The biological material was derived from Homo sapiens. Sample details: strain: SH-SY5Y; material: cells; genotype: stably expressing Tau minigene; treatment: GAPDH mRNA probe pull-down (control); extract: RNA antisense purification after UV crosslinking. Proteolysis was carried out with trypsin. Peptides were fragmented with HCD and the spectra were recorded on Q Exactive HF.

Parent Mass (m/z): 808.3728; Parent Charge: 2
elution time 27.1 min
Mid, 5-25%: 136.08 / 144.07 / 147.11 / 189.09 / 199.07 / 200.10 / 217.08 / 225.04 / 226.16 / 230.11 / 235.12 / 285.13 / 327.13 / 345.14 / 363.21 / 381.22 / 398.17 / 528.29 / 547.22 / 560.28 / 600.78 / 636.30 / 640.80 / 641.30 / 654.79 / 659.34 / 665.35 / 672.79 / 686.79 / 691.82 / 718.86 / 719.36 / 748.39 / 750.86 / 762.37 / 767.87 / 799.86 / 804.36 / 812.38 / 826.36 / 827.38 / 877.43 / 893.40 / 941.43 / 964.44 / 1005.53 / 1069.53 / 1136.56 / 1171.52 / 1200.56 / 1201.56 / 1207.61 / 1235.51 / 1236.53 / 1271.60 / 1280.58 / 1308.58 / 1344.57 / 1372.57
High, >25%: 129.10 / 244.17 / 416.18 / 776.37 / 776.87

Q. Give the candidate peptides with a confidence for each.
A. DTQAMKEM(+15.99)HFHPK
Match probability: 0.99
Alternatives: -

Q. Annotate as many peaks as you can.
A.
147.11,y1
244.17,y2
381.22,y3
528.29,y4
665.35,y5
812.38,y6
941.43,y7
1069.53,y8
1200.56,y9
600.78,y9++
1271.60,y10
636.30,y10++
750.86,y12++
217.08,b2
345.14,b3
416.18,b4
547.22,b5
804.36,b7
1235.51,b10
1372.57,b11
686.79,b11++
129.10,y1-H2O
226.16,y2-H2O
363.21,y3-H2O
748.39,y6-CH4SO
877.43,y7-CH4SO
1005.53,y8-CH4SO
1136.56,y9-CH4SO
1207.61,y10-CH4SO
691.82,y11-NH3++
718.86,y12-CH4SO++
199.07,b2-H2O
327.13,b3-H2O
398.17,b4-H2O
1171.52,b10-CH4SO
1308.58,b11-CH4SO
189.09,a2
776.37,p-CH4SO++
799.86,p-NH3++
200.10,internal QA
230.11,internal TQ
235.12,internal HP
285.13,internal HF
719.36,y12-CH4SO++ isotope
776.87,p-CH4SO++ isotope
1201.56,y9 isotope

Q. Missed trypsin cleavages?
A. Yes; the enzyme missed 1, after K6.

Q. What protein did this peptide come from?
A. Pyruvate carboxylase, mitochondrial (PC, P11498), residues 1091 to 1103.